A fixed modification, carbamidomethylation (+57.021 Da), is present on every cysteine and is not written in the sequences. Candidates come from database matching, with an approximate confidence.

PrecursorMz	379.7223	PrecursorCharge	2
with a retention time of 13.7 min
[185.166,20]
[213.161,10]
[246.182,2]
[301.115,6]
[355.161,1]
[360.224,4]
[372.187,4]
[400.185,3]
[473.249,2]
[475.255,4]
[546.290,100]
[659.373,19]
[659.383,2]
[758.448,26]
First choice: VIADNVK, probability 0.99
Elemental formula: C33H59N9O11; Theoretical neutral mass: 757.4334 Da; Precursor error: -4.4 ppm; Backbone bonds with an ion: 5 of 6; Measured neutral mass: 757.430 Da
Peaks accounted for:
246.182,y2
360.224,y3
475.255,y4
546.290,y5
659.373,y6
213.161,b2
185.166,a2
758.448,prec
301.115,internal-ADN
400.185,internal-ADNV

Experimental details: Proteins were proteolysed with trypsin.